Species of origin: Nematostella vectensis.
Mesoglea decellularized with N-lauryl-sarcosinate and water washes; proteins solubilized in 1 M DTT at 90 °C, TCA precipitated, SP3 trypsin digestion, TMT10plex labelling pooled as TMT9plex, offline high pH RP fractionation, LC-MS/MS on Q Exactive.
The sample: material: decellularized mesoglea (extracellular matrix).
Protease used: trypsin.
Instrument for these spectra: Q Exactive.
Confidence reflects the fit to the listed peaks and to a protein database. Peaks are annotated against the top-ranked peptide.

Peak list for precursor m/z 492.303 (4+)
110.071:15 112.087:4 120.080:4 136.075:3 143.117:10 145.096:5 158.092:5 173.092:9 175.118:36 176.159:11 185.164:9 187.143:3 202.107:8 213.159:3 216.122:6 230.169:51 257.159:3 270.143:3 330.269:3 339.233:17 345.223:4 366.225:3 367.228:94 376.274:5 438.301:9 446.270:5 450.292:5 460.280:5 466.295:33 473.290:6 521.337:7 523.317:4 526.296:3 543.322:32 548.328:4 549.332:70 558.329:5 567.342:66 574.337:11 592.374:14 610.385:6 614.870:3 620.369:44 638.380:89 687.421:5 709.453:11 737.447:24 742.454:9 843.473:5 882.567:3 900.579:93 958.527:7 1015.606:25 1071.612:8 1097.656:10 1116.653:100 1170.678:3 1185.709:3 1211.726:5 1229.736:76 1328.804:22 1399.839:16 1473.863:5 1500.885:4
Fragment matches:
1116.65 → y8
367.23 → b1
900.58 → y6
638.38 → b4
1229.74 → y9
549.33 → b3-18
567.34 → b3
230.17 → intact tag
620.37 → b4-18
175.12 → y1
466.30 → b2
543.32 → y5
1015.61 → y7
737.45 → b5
1328.80 → y10
339.23 → a1
1399.84 → y11
110.07 → imm. H
709.45 → a5
574.34 → int TDK[+229.1629]
185.16 → int VI-28
438.30 → a2
173.09 → int TA
610.39 → a4
473.29 → int DK[+229.1629]
158.09 → y1-17
145.10 → int TA-28
1211.73 → y9-18
687.42 → int ITDK[+229.1629]
446.27 → y4
1500.89 → y12
345.22 → y3
112.09 → imm. R-17
526.30 → y5-17
257.16 → y2-17
270.14 → int PTA
882.57 → y6-18
213.16 → int VI
Hits: {"[+229.1629]-HVTAVITDK[+229.1629]PTAVR": "99%"}
Matched intensity: 87% | Bond coverage: 12 of 13 | Protein: DBF4-type domain-containing protein (NEMVEDRAFT_v1g212050, A7SGR8) | Precursor neutral mass: 1965.183 Da